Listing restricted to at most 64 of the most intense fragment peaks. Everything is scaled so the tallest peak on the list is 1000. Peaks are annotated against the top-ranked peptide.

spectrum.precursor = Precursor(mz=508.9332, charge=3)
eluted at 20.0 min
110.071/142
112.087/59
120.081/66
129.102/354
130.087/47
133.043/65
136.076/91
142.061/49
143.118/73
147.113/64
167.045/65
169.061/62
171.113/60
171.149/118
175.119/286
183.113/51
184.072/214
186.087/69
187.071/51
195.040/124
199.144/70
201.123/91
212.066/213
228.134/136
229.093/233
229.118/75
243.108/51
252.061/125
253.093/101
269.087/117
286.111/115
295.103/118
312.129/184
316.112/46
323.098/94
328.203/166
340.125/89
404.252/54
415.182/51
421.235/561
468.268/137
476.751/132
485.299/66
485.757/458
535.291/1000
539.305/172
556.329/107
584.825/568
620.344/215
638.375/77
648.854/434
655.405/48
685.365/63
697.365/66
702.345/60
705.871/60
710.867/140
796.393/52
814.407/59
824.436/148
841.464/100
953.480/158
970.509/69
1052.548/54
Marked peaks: y1+ +R at 175.119 | y4+ +GPR at 485.299 | y5+ +A at 556.329 | y6+ +V at 655.405 | y6++ at 328.203 | y8+ +GE at 841.464 | y8++ at 421.235 | y9+ +E at 970.509 | y9++ at 485.757 | y10++ +V at 535.291 | y11++ +V at 584.825 | y12++ +A at 620.344 | y13++ +G at 648.854 | y14++ +N at 705.871 | b2+ +NN at 229.093 | b3+ +G at 286.111 | y4-NH3+ at 468.268 | y5-NH3+ at 539.305 | y6-NH3+ at 638.375 | y8-NH3+ at 824.436 | y9-NH3+ at 953.480 | y9-H2O++ at 476.751 | y10-NH3+ at 1052.548 | y14-NH3++ at 697.365 | b2-NH3+ at 212.066 | b3-NH3+ at 269.087 | b4-NH3+ at 340.125 | internal AV-CO at 143.118 | internal EG-H2O at 169.061 | internal AV at 171.113 | internal VV-CO at 171.149 | internal EG at 187.071 | internal VV at 199.144 | internal VE-CO at 201.123 | internal GAV at 228.134 | internal VE at 229.118 | internal NGA at 243.108 | internal EGE at 316.112 | internal VEGE at 415.182 | Imm-R-NH3 at 112.087
What it could be:
* NNGAVVEGEVAGPRR [almost certain]
Precursor error: -1.8 ppm
Explained intensity: 73%
Cleavages seen: 11 of 14
Observed mass: 1523.778 Da
Order taken from the database: G8-E9, G12-R14

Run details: The sample: run type: standard. Fragmentation = HCD. Source: synthetic peptides.